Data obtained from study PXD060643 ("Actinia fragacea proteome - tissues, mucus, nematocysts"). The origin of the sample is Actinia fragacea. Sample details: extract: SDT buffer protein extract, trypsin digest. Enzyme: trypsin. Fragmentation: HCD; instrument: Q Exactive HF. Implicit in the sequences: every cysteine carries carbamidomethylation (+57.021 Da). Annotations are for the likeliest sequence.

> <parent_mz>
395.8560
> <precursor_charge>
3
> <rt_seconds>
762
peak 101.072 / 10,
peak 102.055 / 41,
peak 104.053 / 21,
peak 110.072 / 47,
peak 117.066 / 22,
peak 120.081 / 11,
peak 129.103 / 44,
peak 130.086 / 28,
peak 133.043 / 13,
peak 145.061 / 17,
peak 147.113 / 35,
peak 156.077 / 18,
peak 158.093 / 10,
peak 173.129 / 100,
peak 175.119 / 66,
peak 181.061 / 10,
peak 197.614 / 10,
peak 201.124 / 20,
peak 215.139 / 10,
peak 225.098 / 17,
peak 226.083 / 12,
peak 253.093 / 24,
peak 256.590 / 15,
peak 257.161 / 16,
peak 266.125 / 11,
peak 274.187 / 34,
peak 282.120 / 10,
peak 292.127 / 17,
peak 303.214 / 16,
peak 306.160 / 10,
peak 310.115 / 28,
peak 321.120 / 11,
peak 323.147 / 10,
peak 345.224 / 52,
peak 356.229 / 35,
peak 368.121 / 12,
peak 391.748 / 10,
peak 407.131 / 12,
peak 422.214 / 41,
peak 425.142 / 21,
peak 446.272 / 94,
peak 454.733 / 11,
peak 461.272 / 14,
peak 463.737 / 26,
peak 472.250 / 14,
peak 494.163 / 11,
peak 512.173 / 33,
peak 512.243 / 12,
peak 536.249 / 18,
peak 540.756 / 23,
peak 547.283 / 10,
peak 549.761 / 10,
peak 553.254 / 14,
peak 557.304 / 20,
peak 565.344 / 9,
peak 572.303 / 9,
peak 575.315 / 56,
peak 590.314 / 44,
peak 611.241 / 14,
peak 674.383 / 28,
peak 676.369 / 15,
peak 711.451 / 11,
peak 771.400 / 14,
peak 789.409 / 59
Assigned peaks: 175.119 -> y1; 274.187 -> y2; 345.224 -> y3; 446.272 -> y4; 575.315 -> y5; 674.383 -> y6; 789.409 -> y7; 463.737 -> y8(2+); 549.761 -> y10(2+); 145.061 -> b2; 512.173 -> b5; 256.590 -> b5(2+); 611.241 -> b6; 158.093 -> y1-NH3; 257.161 -> y2-NH3; 557.304 -> y5-H2O; 771.400 -> y7-H2O; 454.733 -> y8-H2O(2+); 512.243 -> y9-H2O(2+); 540.756 -> y10-H2O(2+); 494.163 -> b5-H2O; 117.066 -> a2; 225.098 -> int(N(+0.98)H-CO); 253.093 -> int(N(+0.98)H); 310.115 -> int(GN(+0.98)H); 368.121 -> int(N(+0.98)HD); 425.142 -> int(GN(+0.98)HD); 102.055 -> Imm-E; 110.072 -> Imm-H
Plausible peptides:
#1 SGN(+0.98)HDVETAVR (confidence 98%)
Modifications: deamidation on N3; Elemental formula: C47H76N16O20; Calculated mass: 1184.5422 Da; Precursor error: +3.4 ppm; Matched intensity: 55%; Bonds covered: 10 of 10; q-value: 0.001; Precursor neutral mass: 1184.546 Da; Order not fixed by the main ion series: none